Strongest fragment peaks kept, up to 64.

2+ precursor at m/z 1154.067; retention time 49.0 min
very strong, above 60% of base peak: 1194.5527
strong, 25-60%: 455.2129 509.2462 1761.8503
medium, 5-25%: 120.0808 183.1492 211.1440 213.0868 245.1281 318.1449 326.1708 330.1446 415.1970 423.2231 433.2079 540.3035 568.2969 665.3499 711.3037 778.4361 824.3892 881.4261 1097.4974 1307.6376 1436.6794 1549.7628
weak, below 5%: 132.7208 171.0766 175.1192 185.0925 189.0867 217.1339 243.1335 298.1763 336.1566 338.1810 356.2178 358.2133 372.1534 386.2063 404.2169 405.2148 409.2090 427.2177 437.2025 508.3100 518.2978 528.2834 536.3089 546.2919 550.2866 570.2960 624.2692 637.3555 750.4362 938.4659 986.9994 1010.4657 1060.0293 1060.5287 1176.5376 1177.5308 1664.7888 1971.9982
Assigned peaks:
| m/z | ion |
|---|---|
| 175.1192 | y1 +R |
| 338.1810 | y2 +Y |
| 509.2462 | y4 +GN |
| 624.2692 | y5 +N[+0.9840] |
| 711.3037 | y6 +S |
| 824.3892 | y7 +L |
| 1010.4657 | y8 +W |
| 1097.4974 | y9 +S |
| 1194.5527 | y10 +P |
| 1307.6376 | y11 +L |
| 1436.6794 | y12 +E |
| 1549.7628 | y13 +L |
| 1664.7888 | y14 +D |
| 1761.8503 | y15 +P |
| 881.4261 | y15^2 |
| 1060.0293 | y18^2 +FPL |
| 189.0867 | b2 +ST |
| 336.1566 | b3 +F |
| 433.2079 | b4 +P |
| 546.2919 | b5 +L |
| 1176.5376 | y10-H2O |
| 1177.5308 | y10-NH3 |
| 171.0766 | b2-H2O |
| 318.1449 | b3-H2O |
| 415.1970 | b4-H2O |
| 528.2834 | b5-H2O |
| 405.2148 | a4 |
| 518.2978 | a5 |
| 183.1492 | int PL-CO |
| 185.0925 | int PS |
| 211.1440 | int PL |
| 213.0868 | int PD |
| 217.1339 | int FP-CO |
| 243.1335 | int LE |
| 245.1281 | int FP |
| 298.1763 | int LPS |
| 326.1708 | int LPD |
| 356.2178 | int LEL |
| 358.2133 | int FPL |
| 423.2231 | int PLPD |
| 427.2177 | int ELPS |
| 455.2129 | int PDLE |
| 536.3089 | int PLPDL |
| 568.2969 | int PDLEL |
| 665.3499 | int PLPDLE |
| 120.0808 | imm F |
| 1060.5287 | y18^2 iso1 |
Peptide matches:
#1 STFPLPDLELPSWLSN[+0.9840]GNYR (0.99)
Molecular formula: C106H155N25O33 | Backbone bonds with an ion: 17 of 19 | From protein: GM2 activator protein (GM2A, Q3S4D6) | Measured neutral mass: 2306.119 Da | Residues whose order the peaks leave open: S1-T2, G17-N18

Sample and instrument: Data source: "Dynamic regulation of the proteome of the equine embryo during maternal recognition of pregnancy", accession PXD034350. The sample under study is from Equus caballus. Sample conditions: material: embryo (conceptus). Digestion was done with trypsin. Spectra were acquired by HCD fragmentation; the instrument was Q Exactive HF.